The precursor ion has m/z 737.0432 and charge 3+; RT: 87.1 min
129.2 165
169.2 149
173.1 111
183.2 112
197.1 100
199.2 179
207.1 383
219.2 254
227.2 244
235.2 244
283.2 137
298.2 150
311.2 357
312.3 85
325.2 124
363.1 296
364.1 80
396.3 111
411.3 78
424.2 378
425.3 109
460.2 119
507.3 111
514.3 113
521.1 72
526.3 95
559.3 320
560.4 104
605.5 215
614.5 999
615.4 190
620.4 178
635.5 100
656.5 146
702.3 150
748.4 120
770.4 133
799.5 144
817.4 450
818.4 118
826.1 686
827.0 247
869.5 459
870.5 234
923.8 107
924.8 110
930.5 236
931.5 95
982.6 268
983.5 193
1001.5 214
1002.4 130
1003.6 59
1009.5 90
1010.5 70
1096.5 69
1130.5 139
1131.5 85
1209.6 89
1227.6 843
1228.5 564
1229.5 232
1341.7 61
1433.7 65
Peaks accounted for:
* 219.2 = y2+
* 514.3 = y5+
* 702.3 = y7+
* 817.4 = y8+
* 930.5 = y9+
* 1001.5 = y10+
* 1130.5 = y11+
* 1227.6 = y12+
* 614.5 = y12++
* 826.1 = y17++
* 235.2 = b2+
* 363.1 = b3+
* 460.2 = b4+
* 559.3 = b5+
* 656.5 = b6+
* 770.4 = b8+
* 869.5 = b9+
* 982.6 = b10+
* 799.5 = y8-H2O+
* 207.1 = a2+
* 364.1 = b3+ isotope
* 560.4 = b5+ isotope
* 818.4 = y8+ isotope
* 870.5 = b9+ isotope
* 931.5 = y9+ isotope
* 983.5 = b10+ isotope
* 1002.4 = y10+ isotope
* 1131.5 = y11+ isotope
* 1228.5 = y12+ isotope
Best hit: SFQPVPGGVLPEALDTSHGTSI, almost certain
Modifications: none
Chemical formula: C98H153N25O33
Mass error: +0.7 ppm
Share of listed intensity explained: 63%
Cleavages seen: 15 of 21
Protein match: Glutamate receptor ionotropic, delta-1 (Grid1, Q61627)
Position in protein: 988-1009
Residues whose order the peaks leave open: S1-F2, T16-S17, H18-T20, S21-I22

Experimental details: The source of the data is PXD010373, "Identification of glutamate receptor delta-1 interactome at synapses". Origin (species): Mus musculus. Experimental condition: strain: Swiss; material: brain synaptic membrane fraction; time: postnatal day 15; extract: immunoprecipitation, on-bead tryptic digest. The digest was prepared with trypsin. Fragmentation by HCD; spectra measured on Orbitrap Fusion Lumos. Fragments were measured at unit resolution, so match them within 0.5 m/z.